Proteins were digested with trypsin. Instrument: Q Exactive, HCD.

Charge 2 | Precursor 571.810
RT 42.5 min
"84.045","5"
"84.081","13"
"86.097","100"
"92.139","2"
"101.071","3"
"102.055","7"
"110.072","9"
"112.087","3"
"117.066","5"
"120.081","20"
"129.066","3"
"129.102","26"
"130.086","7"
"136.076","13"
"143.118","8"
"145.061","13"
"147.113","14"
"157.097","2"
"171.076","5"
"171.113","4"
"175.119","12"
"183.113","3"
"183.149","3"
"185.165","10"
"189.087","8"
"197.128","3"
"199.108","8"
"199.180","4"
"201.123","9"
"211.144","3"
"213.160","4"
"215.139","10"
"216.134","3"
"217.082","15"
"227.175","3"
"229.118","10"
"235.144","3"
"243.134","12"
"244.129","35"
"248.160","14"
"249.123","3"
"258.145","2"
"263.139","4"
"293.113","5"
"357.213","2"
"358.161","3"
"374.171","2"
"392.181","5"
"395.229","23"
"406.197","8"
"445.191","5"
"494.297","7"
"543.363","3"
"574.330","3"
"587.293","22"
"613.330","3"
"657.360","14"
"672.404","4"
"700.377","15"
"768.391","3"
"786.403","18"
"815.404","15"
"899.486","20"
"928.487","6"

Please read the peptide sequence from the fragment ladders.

The uncharged mass of the precursor at m/z 571.810 (2+) is 1141.605 Da.

y series, reading in from the C-terminus, initial value water plus a proton (19.018):
y1 147.113: +128.095 = K
y2 248.160: +101.047 = T
y3 395.229: +147.069 = F
y4 494.297: +99.068 = V
y5 657.360: +163.063 = Y
y6 786.403: +129.043 = E
y7 899.486: +113.083 = L/I
Beyond the last y ion, up to the whole peptide (MH+): 243.13 = a gap that may be D + K, or R + S (this step gives no order)

Reading the b ions from the N-terminus, with a proton (1.007) as the start:
b2 145.061: +144.054 = a gap that may be G + S (this step gives no order)
b3 244.129: +99.068 = V
b4 357.213: +113.084 = L/I

So far the sequence reads <gap 144.054>VLEYVFTK, with masses in place of the unread parts. L stands for leucine or isoleucine, which have the same mass.

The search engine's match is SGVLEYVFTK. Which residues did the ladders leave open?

144.054 = SG (calculated 144.053)
The whole peptide comes to 1141.602 Da, against 1141.605 measured.

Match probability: 0.99
Peak annotations:
y1 147.113
y2 248.160
y3 395.229
y4 494.297
y5 657.360
y6 786.403
y7 899.486
b2 145.061
b3 244.129
b4 357.213
y1-H2O 129.102
y1-NH3 130.086
y6-H2O 768.391
a2 117.066
a3 216.134
internal-GV 157.097
internal-VL-CO 185.165
internal-VL 213.160
internal-LE-CO 215.139
internal-YV-CO 235.144
internal-LE 243.134
internal-FT 249.123
internal-YV 263.139
internal-EY 293.113
internal-EYV-H2O 374.171
internal-EYV 392.181
internal-LEY 406.197
E-H2O immonium 84.045
K-NH3 immonium 84.081
L/I immonium 86.097
E immonium 102.055
F immonium 120.081
Y immonium 136.076
Probably mixed in: TDIDLPWER (2+, m/z 572.79): y1 175.119, b2 217.082, b4 445.191, y4 587.293, y5 700.377, y6 815.404, y7 928.487